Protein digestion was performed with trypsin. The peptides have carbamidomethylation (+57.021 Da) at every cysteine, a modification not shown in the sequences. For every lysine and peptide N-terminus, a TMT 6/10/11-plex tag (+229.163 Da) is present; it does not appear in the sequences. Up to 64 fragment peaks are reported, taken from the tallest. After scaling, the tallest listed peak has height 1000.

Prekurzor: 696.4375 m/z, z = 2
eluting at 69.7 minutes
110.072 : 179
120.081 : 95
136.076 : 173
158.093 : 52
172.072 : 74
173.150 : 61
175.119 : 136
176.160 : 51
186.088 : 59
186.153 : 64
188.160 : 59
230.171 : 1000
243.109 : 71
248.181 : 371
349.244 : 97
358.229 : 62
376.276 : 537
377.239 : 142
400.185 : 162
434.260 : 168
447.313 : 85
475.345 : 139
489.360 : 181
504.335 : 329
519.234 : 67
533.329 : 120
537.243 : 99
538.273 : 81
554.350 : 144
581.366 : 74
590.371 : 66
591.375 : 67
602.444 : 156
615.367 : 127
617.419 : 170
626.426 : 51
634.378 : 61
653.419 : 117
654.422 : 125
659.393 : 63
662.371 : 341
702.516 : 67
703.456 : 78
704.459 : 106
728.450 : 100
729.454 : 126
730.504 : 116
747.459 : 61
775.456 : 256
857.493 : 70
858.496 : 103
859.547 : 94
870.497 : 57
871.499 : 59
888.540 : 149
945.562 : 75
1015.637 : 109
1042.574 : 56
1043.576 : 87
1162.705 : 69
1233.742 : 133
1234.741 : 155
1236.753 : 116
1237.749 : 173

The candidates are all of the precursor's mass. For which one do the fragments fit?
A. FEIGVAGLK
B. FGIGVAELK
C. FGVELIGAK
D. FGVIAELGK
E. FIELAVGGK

Final answer: C, FGVELIGAK. Matched fragment ions of the b and y series: 6 for A, 5 for B, 14 for C, 6 for D and 3 for E.

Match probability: 99%
Matched peaks:
120.081	immonium F
230.171	intact tag
349.244	a1
376.276	y1
377.239	b1
434.260	b2
447.313	y2
504.335	y3
533.329	b3
617.419	y4
634.378	a4
662.371	b4
730.504	y5
747.459	a5
775.456	b5
859.547	y6
888.540	b6
945.562	b7
1015.637	y8
Likely co-fragmented peptide: AGPVVTDQGNLVLDVK (3+), giving b2 358.229, y2 475.345, b4 554.350, y3 590.371, b5 653.419, y4 703.456